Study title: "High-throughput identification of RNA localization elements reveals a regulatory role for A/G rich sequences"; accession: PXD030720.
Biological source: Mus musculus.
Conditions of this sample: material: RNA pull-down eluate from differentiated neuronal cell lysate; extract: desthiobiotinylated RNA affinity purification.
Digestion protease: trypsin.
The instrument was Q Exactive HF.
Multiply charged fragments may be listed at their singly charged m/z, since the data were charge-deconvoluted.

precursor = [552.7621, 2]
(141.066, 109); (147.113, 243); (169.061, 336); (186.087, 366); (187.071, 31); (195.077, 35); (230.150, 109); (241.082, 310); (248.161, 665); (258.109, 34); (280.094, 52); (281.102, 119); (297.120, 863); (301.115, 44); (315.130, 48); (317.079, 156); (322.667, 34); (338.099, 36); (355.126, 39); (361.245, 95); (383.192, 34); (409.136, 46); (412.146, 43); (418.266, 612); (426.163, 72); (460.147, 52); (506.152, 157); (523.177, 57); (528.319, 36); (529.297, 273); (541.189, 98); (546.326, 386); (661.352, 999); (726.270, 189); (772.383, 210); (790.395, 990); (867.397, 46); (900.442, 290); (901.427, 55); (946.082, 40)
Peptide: EGQEDQGLTK
Estimated confidence: very high
Mods: none; Elemental formula: C44H73N13O20; Matched intensity: 84%; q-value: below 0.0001; Order not fixed by the main ion series: E1-G2
Annotation:
y1	147.113
y2	248.161
y3	361.245
y4	418.266
y5	546.326
y6	661.352
y7	790.395
b2	187.071
b3	315.130
y2-H2O	230.150
y5-H2O	528.319
y5-NH3	529.297
y6-NH3++	322.667
y7-H2O	772.383
y8-H2O	900.442
y8-NH3	901.427
b2-H2O	169.061
b3-H2O	297.120
b4-H2O	426.163
b5-H2O	541.189
b7-H2O	726.270
GQ internal	186.087
QE internal	258.109
DQG internal	301.115